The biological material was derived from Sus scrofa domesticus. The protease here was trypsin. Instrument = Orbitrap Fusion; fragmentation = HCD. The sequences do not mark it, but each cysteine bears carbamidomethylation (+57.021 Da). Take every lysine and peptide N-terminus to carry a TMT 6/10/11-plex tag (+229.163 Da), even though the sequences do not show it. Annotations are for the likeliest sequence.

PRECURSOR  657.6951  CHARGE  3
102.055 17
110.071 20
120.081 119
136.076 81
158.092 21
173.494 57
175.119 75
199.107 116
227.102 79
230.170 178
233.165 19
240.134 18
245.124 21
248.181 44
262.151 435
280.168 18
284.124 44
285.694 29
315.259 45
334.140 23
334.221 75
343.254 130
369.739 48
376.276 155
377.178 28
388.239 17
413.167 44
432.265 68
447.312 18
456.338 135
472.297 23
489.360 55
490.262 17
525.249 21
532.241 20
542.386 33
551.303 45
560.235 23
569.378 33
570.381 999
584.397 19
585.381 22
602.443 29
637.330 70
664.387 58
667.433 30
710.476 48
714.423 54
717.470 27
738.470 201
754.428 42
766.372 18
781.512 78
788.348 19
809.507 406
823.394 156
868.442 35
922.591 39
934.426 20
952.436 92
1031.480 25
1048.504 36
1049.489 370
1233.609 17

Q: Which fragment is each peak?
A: 175.119 = y1+ | 262.151 = y2+ | 377.178 = y3+ | 490.262 = y4+ | 637.330 = y5+ | 766.372 = y6+ | 823.394 = y7+ | 952.436 = y8+ | 1049.489 = y9+ | 525.249 = y9++ | 1233.609 = y11+ | 343.254 = b1+ | 456.338 = b2+ | 570.381 = b3+ | 667.433 = b4+ | 738.470 = b5+ | 809.507 = b6+ | 922.591 = b7+ | 158.092 = y1-NH3+ | 245.124 = y2-NH3+ | 934.426 = y8-H2O+ | 1031.480 = y9-H2O+ | 315.259 = a1+ | 542.386 = a3+ | 710.476 = a5+ | 781.512 = a6+ | 199.107 = int. PE-CO | 227.102 = int. PE | 240.134 = int. PAA | 284.124 = int. PEG | 334.140 = int. GQ[Deamidated]F | 413.167 = int. PEGQ[Deamidated] | 560.235 = int. PEGQ[Deamidated]F | 102.055 = immonium E | 120.081 = immonium F | 230.170 = whole tag

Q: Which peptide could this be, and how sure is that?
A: ILNPAAIPEGQ[Deamidated]FIDSR 0.99

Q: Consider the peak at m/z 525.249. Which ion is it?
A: The ion observed at m/z 525.249 is y9++. It represents the last 9 residues (PEGQFIDSR), charge 2+.